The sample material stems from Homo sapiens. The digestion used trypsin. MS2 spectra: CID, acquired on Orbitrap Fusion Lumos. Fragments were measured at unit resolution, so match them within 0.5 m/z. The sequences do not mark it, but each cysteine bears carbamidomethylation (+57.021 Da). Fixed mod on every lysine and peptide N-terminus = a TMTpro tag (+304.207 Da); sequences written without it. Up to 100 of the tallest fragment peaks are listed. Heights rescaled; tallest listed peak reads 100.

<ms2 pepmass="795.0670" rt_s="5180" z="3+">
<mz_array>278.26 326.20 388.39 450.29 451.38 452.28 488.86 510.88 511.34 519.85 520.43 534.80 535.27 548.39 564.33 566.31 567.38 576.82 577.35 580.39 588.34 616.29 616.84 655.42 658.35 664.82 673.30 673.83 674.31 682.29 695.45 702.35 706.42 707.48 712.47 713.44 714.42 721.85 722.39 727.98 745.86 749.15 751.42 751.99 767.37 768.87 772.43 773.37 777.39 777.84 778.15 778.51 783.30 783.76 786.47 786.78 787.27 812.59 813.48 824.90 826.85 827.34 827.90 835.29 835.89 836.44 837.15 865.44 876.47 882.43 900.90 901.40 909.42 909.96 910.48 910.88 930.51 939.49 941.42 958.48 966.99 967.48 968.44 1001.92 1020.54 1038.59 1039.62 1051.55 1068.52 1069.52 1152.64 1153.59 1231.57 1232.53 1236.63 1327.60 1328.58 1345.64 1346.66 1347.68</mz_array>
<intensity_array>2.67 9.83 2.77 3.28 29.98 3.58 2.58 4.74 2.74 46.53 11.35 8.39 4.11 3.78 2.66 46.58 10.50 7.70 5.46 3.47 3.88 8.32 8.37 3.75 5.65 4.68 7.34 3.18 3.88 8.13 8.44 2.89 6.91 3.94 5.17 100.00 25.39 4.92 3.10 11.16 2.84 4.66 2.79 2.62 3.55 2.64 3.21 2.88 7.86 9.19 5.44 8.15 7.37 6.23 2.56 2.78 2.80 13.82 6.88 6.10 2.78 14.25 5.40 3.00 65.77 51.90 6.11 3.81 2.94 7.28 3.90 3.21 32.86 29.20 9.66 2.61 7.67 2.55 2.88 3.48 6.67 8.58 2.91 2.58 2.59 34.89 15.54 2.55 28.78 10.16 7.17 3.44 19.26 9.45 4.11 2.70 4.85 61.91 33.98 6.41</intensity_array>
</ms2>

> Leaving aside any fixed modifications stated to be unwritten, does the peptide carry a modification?
Nope.

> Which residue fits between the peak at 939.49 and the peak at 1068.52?
Spacing 129.03 -> glutamate (E), residue mass 129.04.

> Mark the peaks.
451.38: y1+
566.31: y2+
713.44: y3+
812.59: y4+
1038.59: y6+
519.85: y6++
1152.64: y7+
576.82: y7++
658.35: y8++
751.42: y10++
682.29: b3+
882.43: b5+
939.49: b6+
1068.52: b7+
534.80: b7++
1231.57: b8+
616.29: b8++
1345.64: b9+
673.30: b9++
721.85: b10++
835.89: b12++
548.39: y2-H2O+
695.45: y3-H2O+
1020.54: y6-H2O+
1327.60: b9-H2O+
777.84: b11-H2O++ or b11-NH3++
909.42: b13++ or y13++
714.42: y3+ M+1
813.48: y4+ M+1
1039.62: y6+ M+1
1069.52: b7+ M+1
1153.59: y7+ M+1
1232.53: b8+ M+1
1346.66: b9+ M+1

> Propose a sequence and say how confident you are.
FDDLSGEYNPEVFDK 0.99

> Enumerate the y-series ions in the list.
y1, y2, y3, y4, y6, y7, y8 and y10.